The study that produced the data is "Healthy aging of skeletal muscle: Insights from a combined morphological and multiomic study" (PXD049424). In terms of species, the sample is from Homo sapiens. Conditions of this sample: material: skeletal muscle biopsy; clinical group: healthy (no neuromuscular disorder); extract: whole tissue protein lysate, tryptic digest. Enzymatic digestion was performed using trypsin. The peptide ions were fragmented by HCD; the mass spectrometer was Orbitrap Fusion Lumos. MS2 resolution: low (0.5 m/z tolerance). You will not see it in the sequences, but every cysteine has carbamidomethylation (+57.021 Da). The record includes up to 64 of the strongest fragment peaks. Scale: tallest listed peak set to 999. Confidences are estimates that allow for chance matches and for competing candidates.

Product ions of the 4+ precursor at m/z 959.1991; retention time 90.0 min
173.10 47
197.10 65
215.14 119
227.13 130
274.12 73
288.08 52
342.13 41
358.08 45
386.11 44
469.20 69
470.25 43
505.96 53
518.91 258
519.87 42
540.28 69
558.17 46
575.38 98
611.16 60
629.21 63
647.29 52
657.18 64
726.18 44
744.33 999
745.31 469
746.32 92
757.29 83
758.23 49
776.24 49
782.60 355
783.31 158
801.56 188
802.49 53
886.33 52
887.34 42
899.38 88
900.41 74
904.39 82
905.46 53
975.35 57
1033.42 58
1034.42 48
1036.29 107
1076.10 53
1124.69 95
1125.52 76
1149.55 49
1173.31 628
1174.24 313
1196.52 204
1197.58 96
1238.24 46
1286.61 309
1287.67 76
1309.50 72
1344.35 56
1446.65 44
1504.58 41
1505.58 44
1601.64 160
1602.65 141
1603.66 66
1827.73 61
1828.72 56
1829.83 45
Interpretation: EIEDAAQ(deam)FATADPEPPLEELGYHIYSSDPPFEVR
Confidence in the match: very low, 30%
Next best: EIEDAAQFATADPEPPLEELGYHIYSSDPPFEVR as its M+1 isotope - very low, 5%
Neutral mass: 3832.767 Da
Annotated peaks (first sequence):
173.10 47 ?
197.10 65 ?
215.14 119 a2
227.13 130 ?
274.12 73 y2
288.08 52 ?
342.13 41 ?
358.08 45 ?
386.11 44 y3-NH3
469.20 69 b4-H2O
470.25 43 ?
505.96 53 ?
518.91 258 ?
519.87 42 ?
540.28 69 b5-H2O
558.17 46 b5
575.38 98 ?
611.16 60 b6-H2O
629.21 63 b6
647.29 52 y5
657.18 64 ?
726.18 44 ?
744.33 999 y6
745.31 469 y6 iso1
746.32 92 ?
757.29 83 ?
758.23 49 ?
776.24 49 ?
782.60 355 y20³⁺
783.31 158 ?
801.56 188 ?
802.49 53 ?
886.33 52 ?
887.34 42 ?
899.38 88 b17²⁺
900.41 74 ?
904.39 82 ?
905.46 53 ?
975.35 57 ?
1033.42 58 y9
1034.42 48 y9 iso1
1036.29 107 ?
1076.10 53 ?
1124.69 95 y19²⁺
1125.52 76 ?
1149.55 49 ?
1173.31 628 y20²⁺
1174.24 313 ?
1196.52 204 y10
1197.58 96 y10 iso1
1238.24 46 ?
1286.61 309 y22²⁺
1287.67 76 ?
1309.50 72 y11
1344.35 56 ?
1446.65 44 y12
1504.58 41 ?
1505.58 44 ?
1601.64 160 ?
1602.65 141 ?
1603.66 66 ?
1827.73 61 ?
1828.72 56 ?
1829.83 45 ?